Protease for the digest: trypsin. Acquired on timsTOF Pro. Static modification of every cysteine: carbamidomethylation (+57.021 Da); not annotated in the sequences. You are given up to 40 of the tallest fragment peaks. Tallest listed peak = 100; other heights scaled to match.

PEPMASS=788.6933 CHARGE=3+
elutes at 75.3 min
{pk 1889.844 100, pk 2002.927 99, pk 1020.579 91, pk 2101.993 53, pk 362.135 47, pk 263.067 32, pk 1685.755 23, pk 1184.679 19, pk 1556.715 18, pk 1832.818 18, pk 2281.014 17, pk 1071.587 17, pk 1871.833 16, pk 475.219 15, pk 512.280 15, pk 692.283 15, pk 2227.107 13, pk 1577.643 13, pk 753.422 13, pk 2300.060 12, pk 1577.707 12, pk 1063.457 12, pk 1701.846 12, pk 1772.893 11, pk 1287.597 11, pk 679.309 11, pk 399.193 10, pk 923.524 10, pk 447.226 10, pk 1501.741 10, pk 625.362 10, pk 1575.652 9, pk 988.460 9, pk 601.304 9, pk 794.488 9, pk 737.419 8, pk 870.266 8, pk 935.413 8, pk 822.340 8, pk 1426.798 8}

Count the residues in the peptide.
Length: 20 residues.

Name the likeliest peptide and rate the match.
DM(ox)VIGFECDCTPGLQLIDHK
Match confidence: 99%

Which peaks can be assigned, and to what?
263.067 [b2] | 362.135 [b3] | 399.193 [y3] | 447.226 [a4] | 475.219 [b4] | 512.280 [y4] | 625.362 [y5] | 679.309 [b6] | 753.422 [y6] | 923.524 [y8] | 1020.579 [y9] | 1556.715 [y13] | 1685.755 [y14] | 1832.818 [y15] | 1871.833 [y16-H2O] | 1889.844 [y16] | 2002.927 [y17] | 2101.993 [y18]